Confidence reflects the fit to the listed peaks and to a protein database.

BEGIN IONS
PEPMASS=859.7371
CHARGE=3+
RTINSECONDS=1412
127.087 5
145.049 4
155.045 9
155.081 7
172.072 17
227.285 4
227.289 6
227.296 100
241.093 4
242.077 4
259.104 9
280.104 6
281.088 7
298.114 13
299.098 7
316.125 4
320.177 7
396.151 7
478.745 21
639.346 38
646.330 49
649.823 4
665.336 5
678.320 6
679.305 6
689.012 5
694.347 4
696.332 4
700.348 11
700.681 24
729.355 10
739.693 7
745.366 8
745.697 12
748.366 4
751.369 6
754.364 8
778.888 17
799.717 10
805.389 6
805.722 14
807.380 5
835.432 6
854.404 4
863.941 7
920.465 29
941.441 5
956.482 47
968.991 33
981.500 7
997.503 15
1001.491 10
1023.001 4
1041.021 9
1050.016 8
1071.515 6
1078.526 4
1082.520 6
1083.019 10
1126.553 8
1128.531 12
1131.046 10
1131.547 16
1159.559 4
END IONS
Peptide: NGGSPIIGYHVEMCPVGTEKWM(ox)R (prob. 40%); else NGGSPIIGYHVEM(ox)CPVGTEKWMR (prob. 25%); else NGGSPIIGYHVEMCPVGTEKW(ox)MR (prob. 5%)
Same sequence; the site is what is uncertain.
Neutral mass: 2576.189 Da
Peak assignments under the best match: y18^2 1083.019, y19^2 1131.547, b2 172.072, b4 316.125, b7 639.346, b13^2 678.320, b21^2 1128.531, b2-NH3 155.045, b4-H2O 298.114, b4-NH3 299.098, b5-NH3 396.151, b11-NH3 1078.526

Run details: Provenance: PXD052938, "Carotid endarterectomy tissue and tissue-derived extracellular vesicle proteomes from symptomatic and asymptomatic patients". The sample was taken from Homo sapiens. Carotid endarterectomy specimens from symptomatic and asymptomatic patients were dissected into the maximally diseased plaque zone and adjacent marginal zones. Extracellular vesicles were isolated from each region and profiled by label-free proteomics alongside a subset of intact tissues. The aim is to see how the plaque vesicle proteome differs by symptom status and tissue region. Protease for the digest: trypsin. Spectra were acquired by HCD fragmentation; the instrument was Orbitrap Exploris 480.